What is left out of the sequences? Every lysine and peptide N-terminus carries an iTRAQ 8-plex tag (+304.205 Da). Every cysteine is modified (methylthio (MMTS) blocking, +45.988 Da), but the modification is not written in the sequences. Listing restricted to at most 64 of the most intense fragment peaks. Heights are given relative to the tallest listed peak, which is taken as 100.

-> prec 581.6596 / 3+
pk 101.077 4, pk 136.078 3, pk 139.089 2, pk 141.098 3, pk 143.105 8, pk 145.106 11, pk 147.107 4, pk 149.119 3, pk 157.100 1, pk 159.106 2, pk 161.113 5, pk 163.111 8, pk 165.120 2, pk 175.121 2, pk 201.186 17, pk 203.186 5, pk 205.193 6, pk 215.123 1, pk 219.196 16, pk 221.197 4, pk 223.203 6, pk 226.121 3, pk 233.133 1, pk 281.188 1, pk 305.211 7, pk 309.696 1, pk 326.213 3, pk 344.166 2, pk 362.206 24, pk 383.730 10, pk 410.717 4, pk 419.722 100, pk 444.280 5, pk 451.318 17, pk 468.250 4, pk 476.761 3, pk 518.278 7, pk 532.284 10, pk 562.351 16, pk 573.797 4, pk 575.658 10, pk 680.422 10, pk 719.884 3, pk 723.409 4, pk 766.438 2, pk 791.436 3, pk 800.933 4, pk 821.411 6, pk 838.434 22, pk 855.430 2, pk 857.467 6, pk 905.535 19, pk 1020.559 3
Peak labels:
- intact tag, 305.211
- b(3)^2, 362.206
- b(4)-18^2, 410.717
- b(4)^2, 419.722
- y(1), 451.318
- b(5)^2, 468.250
- b(6)^2, 532.284
- y(2)-17, 562.351
- b(7)-18^2, 573.797
- p-18^3, 575.658
- y(3), 680.422
- b(3), 723.409
- b(4)-17, 821.411
- b(4), 838.434
- y(5), 905.535
- y(6), 1020.559
Leading candidate: RFDDPQTQK (confidence 0.99)
Modified residues: only the fixed ones | Molecular formula: C62[13C]14H123N21[15N]2O23 | Explained intensity: 61% | Bond coverage: 5 of 8 | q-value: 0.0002 | Residues whose order the peaks leave open: R1-D3, T7-Q8

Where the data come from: Species listed for the study: Lupinus albus and Lupinus mutabilis. Recorded for this sample: material: embryonic axes; time: 96 h in vitro culture; medium: Heller medium. Enzymatic digestion was performed using trypsin. The mass spectrometer was Q Exactive.